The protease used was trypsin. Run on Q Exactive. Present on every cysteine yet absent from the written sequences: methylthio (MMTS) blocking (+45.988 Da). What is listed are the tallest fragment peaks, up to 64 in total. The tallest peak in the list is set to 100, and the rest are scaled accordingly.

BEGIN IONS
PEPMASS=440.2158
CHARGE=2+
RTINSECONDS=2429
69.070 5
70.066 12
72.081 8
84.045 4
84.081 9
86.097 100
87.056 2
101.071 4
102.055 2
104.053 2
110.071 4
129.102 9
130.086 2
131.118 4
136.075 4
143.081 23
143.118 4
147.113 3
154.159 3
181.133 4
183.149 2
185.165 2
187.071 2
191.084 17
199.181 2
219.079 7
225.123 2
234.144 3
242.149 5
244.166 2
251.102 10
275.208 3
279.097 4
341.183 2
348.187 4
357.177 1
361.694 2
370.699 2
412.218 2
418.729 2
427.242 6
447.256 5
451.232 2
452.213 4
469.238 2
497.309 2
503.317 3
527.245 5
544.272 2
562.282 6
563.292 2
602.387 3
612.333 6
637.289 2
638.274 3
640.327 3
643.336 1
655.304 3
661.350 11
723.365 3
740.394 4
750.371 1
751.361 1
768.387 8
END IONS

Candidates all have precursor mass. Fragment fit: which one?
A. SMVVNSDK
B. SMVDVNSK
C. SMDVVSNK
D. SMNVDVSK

B: SMVDVNSK.

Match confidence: 99%
Ions assigned: 72.081: imm V | 84.081: imm K-NH3 | 87.056: imm N | 104.053: imm M | 129.102: y1-H2O | 130.086: y1-NH3 | 147.113: y1 | 191.084: a2 | 219.079: b2 | 234.144: y2 | 348.187: y3 | 447.256: y4 | 544.272: y5-H2O | 562.282: y5 | 643.336: y6-H2O | 661.350: y6